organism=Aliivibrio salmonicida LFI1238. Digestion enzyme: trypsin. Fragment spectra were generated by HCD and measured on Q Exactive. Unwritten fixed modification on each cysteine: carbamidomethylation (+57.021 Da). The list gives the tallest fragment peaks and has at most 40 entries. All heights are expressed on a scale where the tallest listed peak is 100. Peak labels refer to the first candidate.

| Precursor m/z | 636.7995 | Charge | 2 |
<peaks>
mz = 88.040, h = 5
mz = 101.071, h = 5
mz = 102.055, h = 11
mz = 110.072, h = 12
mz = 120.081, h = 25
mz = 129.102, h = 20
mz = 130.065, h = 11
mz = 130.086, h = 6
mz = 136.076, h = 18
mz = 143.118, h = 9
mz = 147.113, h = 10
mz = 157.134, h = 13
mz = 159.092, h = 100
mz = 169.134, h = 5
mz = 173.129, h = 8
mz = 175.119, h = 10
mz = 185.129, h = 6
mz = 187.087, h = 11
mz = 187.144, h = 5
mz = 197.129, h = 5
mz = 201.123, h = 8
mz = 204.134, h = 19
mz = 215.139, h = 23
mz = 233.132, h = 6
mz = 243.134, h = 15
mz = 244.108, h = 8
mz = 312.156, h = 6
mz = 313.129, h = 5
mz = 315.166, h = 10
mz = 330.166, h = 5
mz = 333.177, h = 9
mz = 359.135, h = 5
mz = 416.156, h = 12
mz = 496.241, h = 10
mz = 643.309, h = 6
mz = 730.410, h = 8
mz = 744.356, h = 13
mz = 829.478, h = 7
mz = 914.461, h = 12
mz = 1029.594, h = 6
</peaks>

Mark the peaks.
{"147.113": "y1+ +K", "204.134": "y2+ +G", "333.177": "y3+ +E", "496.241": "y4+ +Y", "643.309": "y5+ +F", "744.356": "y6+ +T", "914.461": "y8+ +GI", "359.135": "b3+ +DGW", "416.156": "b4+ +G", "129.102": "y1-H2O+", "130.086": "y1-NH3+", "315.166": "y3-H2O+", "88.040": "a1+", "187.144": "internal-IT-CO", "197.129": "internal-IT-H2O", "215.139": "internal-IT", "244.108": "internal-GW", "102.055": "imm. E", "120.081": "imm. F", "136.076": "imm. Y", "159.092": "imm. W"}

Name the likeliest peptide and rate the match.
DGWGITFYEGK
Probability: 0.99
Likely interfering peptide: LESLVEDLVVR, 2+, precursor 636.37. Ions: y1+ 175.119, b2+ 243.134, b3+ 330.166, y6+ 730.410, y7+ 829.478, y9+ 1029.594